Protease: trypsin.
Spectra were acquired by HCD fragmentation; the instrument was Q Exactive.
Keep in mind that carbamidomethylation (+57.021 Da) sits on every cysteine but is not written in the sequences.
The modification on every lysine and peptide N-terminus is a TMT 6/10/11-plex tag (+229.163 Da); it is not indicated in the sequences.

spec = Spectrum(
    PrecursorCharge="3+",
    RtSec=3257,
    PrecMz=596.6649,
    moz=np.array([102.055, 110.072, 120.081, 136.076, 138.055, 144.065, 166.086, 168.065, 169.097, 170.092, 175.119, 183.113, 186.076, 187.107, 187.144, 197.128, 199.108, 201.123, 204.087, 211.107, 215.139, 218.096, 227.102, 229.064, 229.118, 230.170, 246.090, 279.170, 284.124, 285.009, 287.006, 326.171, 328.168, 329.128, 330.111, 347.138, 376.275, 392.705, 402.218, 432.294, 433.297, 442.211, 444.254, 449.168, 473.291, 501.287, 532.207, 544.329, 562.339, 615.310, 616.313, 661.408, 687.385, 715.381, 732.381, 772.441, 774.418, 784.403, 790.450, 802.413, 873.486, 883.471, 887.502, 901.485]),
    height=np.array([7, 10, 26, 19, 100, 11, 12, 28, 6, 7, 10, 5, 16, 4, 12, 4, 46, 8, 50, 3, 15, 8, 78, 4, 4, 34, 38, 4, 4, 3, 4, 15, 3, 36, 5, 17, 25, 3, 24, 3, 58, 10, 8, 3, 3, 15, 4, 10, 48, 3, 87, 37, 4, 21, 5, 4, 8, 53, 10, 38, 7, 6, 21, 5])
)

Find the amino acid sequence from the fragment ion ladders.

The precursor ion at m/z 596.6649 carries charge 3+, so its neutral mass is 1786.973 Da.

y series from the C-terminal end, starting value H2O + H+ (19.018):
y1 376.275: +357.257 = K(+229.16)
y2 433.297: +57.022 = G
y3 562.339: +129.042 = E
y4 661.408: +99.069 = V
y5 790.450: +129.042 = E
y6 887.502: +97.052 = P
Intact peptide (MH+) less the final y ion: 900.48 = a stretch that the mass alone does not identify

b ladder as read from the N-terminus, with a proton (1.007) as the base:
b2 402.218: +401.211 = possibly D + G, after taking off the terminal +229.16
b3 501.287: +99.069 = V
b4 616.313: +115.026 = D
b5 715.381: +99.068 = V
b6 802.413: +87.032 = S
b7 901.485: +99.072 = V

Result: [gap 401.211]VDVSVPEVEGK, incomplete where a mass is shown.

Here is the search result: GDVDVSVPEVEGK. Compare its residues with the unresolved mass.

- [+229.1629]-GD: calculated 401.211, observed 401.211
Total: 1786.972 Da calculated, 1786.973 Da from the precursor.

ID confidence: 0.99
Annotated peaks:
y1: 376.275
y2: 433.297
y3: 562.339
y4: 661.408
y5: 790.450
y6: 887.502
y6 2+: 444.254
b2: 402.218
b3: 501.287
b4: 616.313
b5: 715.381
b6: 802.413
b7: 901.485
y3-H2O: 544.329
y5-H2O: 772.441
b6-H2O: 784.403
b7-H2O: 883.471
a3: 473.291
a5: 687.385
a6: 774.418
a7: 873.486
int VS-H2O: 169.097
int VS: 187.107
int VP: 197.128
int PE-CO: 199.108
int EV-CO: 201.123
int EV-H2O: 211.107
int PE: 227.102
int EV: 229.118
int VPE: 326.171
E immonium: 102.055
intact tag: 230.170